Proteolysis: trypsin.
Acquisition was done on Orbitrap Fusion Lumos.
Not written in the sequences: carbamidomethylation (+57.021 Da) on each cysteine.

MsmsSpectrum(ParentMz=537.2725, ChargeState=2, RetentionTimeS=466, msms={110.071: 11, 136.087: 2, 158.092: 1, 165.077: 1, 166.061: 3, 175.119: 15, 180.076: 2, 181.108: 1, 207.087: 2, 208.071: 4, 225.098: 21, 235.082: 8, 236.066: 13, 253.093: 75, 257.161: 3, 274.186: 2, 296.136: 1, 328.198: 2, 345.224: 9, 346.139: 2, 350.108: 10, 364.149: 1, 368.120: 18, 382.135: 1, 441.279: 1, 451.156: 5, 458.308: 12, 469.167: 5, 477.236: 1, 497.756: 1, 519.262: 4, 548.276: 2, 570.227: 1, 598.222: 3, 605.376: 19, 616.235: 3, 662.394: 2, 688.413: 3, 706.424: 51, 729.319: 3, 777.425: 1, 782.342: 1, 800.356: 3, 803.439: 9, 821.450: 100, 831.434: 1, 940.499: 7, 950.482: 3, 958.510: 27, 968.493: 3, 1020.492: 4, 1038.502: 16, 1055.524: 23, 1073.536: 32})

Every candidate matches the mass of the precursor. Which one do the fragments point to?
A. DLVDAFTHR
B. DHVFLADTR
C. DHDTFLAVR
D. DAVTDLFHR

C (DHDTFLAVR). Tally of matched b and y ions: 2 for A, 4 for B, 14 for C and 2 for D.

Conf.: confident, 99%
Ion assignments: imm H at 110.07, y1-17 at 158.09, y1 at 175.12, a2 at 225.10, b2-18 at 235.08, b2 at 253.09, y2-17 at 257.16, y2 at 274.19, y3-17 at 328.20, y3 at 345.22, internal DTF-18 at 346.14, b3-18 at 350.11, internal DTF at 364.15, b3 at 368.12, y4-17 at 441.28, b4-18 at 451.16, y4 at 458.31, b4 at 469.17, internal DTFL at 477.24, b5-18 at 598.22, y5 at 605.38, b5 at 616.24, y6-18 at 688.41, y6 at 706.42, b6 at 729.32, b7-18 at 782.34, b7 at 800.36, y7-18 at 803.44, y7 at 821.45, y8-18 at 940.50, y8 at 958.51, prec at 1073.54